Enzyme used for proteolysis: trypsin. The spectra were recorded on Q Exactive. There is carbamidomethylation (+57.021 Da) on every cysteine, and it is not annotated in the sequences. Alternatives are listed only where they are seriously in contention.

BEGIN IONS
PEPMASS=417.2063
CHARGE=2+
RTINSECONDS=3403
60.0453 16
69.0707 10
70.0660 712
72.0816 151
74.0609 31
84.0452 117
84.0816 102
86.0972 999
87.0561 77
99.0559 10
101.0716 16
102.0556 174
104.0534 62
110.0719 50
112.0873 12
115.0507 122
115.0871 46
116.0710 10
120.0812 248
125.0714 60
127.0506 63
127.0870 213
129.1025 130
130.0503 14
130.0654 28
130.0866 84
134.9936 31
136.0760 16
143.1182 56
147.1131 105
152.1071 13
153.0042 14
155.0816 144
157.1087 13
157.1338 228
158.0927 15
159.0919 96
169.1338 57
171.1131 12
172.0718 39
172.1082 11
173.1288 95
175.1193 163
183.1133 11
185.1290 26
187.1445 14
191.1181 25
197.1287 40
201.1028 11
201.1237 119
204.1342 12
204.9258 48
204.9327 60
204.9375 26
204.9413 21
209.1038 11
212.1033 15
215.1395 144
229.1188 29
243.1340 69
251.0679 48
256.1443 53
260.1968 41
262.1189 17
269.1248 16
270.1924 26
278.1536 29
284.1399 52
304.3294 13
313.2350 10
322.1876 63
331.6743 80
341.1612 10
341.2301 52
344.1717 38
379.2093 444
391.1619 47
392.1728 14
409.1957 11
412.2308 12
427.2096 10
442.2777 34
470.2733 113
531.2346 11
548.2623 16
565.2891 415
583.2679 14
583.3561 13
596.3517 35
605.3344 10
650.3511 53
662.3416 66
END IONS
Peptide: GGGPWGFR (very strong)
Mods: none
Molecular formula: C39H52N12O9
Monoisotopic mass: 832.3980 Da
Matched intensity: 36%
Bond coverage: 6 of 7
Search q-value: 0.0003
Residues the ladder does not order: none
Fragment annotation:
70.0660	immonium P
87.0561	a2
112.0873	immonium R-NH3
115.0507	b2
120.0812	immonium F
157.1087	y1-H2O
158.0927	y1-NH3
159.0919	immonium W
172.0718	b3
175.1193	y1
212.1033	int GGP
269.1248	b4
322.1876	y2
331.6743	y5^2+
341.1612	int GPW
379.2093	y3
548.2623	y4-NH3
565.2891	y4
662.3416	y5